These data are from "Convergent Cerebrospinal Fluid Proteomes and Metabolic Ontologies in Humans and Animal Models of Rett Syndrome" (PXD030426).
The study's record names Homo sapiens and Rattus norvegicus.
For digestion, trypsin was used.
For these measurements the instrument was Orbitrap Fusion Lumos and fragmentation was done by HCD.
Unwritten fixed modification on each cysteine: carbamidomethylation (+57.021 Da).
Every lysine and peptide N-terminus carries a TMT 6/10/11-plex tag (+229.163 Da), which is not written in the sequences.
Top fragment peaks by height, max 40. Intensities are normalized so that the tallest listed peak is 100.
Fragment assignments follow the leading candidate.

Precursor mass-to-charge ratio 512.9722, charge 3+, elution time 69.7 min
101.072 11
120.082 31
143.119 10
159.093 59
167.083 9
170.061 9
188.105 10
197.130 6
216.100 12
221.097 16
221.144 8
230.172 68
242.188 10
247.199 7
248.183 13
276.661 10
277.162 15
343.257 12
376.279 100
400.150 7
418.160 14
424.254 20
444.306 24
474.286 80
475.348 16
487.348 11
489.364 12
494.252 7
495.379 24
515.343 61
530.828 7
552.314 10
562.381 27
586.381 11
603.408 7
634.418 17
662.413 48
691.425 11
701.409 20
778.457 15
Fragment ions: {"120.082": "imm F", "230.172": "cleaved tag", "343.257": "b1", "376.279": "y1", "444.306": "b2", "475.348": "y2", "487.348": "a3", "515.343": "b3", "562.381": "y3", "634.418": "a4", "662.413": "b4", "691.425": "y4", "778.457": "y5"}
Match: LTAFPSESVK
Confidence: confident, 99%
Monoisotopic mass: 1535.8965 Da
Error: -1.1 ppm
Matched intensity: 51%
Cleavages seen: 9 of 9
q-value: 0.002
Protein: Vascular cell adhesion protein 1 (VCAM1, P19320)
Position in protein: 605-614
Species: Homo sapiens
Neutral mass: 1535.895 Da